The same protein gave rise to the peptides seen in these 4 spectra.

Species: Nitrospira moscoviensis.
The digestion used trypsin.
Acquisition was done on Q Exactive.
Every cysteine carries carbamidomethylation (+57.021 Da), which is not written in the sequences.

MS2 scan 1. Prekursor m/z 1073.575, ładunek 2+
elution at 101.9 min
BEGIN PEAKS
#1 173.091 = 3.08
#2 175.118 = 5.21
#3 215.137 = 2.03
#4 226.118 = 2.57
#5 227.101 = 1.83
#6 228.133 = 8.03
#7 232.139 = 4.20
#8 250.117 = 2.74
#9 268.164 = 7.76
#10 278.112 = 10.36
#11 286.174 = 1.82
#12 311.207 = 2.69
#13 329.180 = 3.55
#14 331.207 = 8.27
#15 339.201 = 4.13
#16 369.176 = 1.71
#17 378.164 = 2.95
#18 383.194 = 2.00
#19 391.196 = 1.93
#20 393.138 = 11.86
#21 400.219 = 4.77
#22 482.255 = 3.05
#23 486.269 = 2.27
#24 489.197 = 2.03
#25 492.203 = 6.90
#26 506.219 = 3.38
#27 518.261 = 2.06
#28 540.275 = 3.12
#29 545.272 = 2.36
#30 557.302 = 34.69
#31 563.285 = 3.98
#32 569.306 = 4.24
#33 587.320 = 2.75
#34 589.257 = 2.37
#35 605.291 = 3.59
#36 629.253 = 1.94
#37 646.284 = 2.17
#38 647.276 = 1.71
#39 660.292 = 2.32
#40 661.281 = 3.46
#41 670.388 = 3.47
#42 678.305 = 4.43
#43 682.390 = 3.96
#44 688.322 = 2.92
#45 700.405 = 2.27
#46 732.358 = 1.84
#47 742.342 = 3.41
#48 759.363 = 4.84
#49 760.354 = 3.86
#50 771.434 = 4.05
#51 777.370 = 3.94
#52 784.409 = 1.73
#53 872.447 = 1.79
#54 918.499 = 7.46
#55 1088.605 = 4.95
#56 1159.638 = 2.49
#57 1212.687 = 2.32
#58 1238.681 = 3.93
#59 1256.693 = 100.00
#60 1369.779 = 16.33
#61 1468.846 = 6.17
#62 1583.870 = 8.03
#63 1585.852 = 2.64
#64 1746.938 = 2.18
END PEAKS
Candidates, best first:
  ATINYDVIPAGIFTIPEVGR (0.99)
Fragment annotation: b2 173.09, y1 175.12, internal TI 215.14, internal PAG 226.12, internal PE 227.10, internal IN 228.13, y2 232.14, internal NY-CO 250.12, b3-H2O 268.16, internal NY 278.11, b3 286.17, internal TIN 329.18, y3 331.21, internal IPAG 339.20, internal YDV 378.16, b4-NH3 383.19, internal INY 391.20, internal NYD 393.14, b4 400.22, internal PAGIF 486.27, internal NYDV 492.20, internal INYD 506.22, y5-NH3 540.28, b5-H2O 545.27, y5 557.30, b5 563.29, internal PAGIFT 587.32, b6-H2O 660.29, b6-NH3 661.28, y6 670.39, b6 678.31, b7-H2O 759.36, b7-NH3 760.35, y7 771.43, b7 777.37, b8-H2O 872.45, y8 918.50, y10 1088.61, y11 1159.64, y12-H2O 1238.68, y12 1256.69, y13 1369.78, y14 1468.85, y15 1583.87, y16 1746.94

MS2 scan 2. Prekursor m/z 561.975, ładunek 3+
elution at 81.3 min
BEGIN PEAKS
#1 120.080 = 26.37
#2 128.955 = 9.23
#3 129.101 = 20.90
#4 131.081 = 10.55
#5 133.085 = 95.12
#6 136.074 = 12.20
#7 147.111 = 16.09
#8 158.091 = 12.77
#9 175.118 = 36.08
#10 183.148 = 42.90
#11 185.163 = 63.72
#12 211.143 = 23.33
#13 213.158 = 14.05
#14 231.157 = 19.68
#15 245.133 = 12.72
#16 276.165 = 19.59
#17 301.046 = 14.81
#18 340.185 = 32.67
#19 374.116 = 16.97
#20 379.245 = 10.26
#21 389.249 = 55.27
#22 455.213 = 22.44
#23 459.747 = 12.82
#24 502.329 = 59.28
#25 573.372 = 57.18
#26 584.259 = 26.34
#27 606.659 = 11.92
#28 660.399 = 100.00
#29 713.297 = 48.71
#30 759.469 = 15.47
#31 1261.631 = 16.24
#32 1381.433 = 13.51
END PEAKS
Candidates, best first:
  VLPLEDEEVSAIITR (0.99)
Fragment annotation: y1-NH3 158.09, y1 175.12, internal LP-CO 183.15, a2 185.16, internal LP 211.14, b2 213.16, y2 276.17, internal PLE 340.19, internal EDE 374.12, y3 389.25, internal PLED 455.21, y4 502.33, y5 573.37, y6 660.40, internal PLEDEE 713.30, y7 759.47, y11 1261.63

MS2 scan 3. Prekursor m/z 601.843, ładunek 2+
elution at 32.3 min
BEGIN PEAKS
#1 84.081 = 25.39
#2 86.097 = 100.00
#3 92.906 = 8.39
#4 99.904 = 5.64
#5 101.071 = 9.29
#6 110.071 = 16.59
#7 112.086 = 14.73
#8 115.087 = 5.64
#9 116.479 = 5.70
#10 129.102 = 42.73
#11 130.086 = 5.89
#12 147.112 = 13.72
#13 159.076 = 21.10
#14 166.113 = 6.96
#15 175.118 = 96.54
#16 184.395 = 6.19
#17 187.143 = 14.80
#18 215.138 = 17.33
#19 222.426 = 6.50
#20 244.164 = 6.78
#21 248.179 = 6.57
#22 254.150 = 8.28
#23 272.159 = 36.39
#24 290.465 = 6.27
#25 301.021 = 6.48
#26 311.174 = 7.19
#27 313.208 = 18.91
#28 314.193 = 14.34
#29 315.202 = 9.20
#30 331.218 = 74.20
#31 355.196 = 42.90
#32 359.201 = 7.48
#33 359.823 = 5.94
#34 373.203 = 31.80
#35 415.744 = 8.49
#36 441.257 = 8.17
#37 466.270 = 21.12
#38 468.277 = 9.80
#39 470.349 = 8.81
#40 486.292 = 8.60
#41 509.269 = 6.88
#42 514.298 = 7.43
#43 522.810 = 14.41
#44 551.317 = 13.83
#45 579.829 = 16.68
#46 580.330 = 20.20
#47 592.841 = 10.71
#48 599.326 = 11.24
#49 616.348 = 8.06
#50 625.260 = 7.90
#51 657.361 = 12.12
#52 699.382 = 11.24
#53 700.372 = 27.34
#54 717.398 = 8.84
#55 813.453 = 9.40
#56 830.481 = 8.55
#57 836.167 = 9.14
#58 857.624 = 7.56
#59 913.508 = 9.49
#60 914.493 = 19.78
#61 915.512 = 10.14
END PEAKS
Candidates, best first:
  TGLTITAVDRR (0.99)
Fragment annotation: immonium L/I 86.10, immonium R-NH3 112.09, b2 159.08, y1 175.12, internal LT-CO 187.14, internal LT 215.14, a3 244.16, b3-H2O 254.15, b3 272.16, y2-H2O 313.21, y2-NH3 314.19, y2 331.22, b4-H2O 355.20, y6 2+ 359.20, b4 373.20, y7 2+ 415.74, y8 2+ 466.27, b5-H2O 468.28, b5 486.29, y9-NH3 2+ 514.30, y9 2+ 522.81, y10 2+ 551.32, precursor-H2O 2+ 592.84, y5-NH3 599.33, y5 616.35, y6-H2O 699.38, y6-NH3 700.37, y6 717.40, y7-NH3 813.45, y7 830.48, y8-H2O 913.51, y8-NH3 914.49

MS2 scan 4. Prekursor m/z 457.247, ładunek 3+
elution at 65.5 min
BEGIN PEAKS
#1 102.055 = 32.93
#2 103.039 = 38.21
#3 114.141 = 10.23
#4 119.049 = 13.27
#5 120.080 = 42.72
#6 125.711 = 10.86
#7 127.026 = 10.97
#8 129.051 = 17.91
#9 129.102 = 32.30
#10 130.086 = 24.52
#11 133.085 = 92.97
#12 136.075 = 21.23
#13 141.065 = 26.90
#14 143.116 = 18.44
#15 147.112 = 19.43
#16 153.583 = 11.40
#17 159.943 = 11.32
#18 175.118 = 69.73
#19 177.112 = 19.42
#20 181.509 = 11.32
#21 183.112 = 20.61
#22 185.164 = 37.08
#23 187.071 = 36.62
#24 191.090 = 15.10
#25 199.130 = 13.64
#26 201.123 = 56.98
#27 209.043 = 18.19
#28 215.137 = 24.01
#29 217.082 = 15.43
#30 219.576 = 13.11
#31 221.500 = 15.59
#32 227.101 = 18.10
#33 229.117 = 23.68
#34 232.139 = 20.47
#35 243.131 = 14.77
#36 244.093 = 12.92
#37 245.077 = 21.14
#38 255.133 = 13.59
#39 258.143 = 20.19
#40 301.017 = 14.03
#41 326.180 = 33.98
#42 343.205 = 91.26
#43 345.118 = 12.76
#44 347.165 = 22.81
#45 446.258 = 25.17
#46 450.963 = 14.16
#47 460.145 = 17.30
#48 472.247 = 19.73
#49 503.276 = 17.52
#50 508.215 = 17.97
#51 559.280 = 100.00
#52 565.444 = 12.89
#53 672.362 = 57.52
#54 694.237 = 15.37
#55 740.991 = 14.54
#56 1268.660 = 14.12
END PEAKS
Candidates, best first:
  ADELGLVLSEPAR (0.99)
Fragment annotation: immonium E 102.06, y1 175.12, b2 187.07, y3-NH3 326.18, y3 343.21, y4 472.25, y5 559.28, y6 672.36

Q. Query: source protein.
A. Dihydrolipoyl dehydrogenase (lpd, A0A0K2GBB3).

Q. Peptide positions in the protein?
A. ADELGLVLSEPAR (66-78), VLPLEDEEVSAIITR (209-223), TGLTITAVDRR (234-244), ATINYDVIPAGIFTIPEVGR (336-355).

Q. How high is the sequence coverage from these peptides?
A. Residues covered: 59; residues in the protein: 477; coverage: 12%.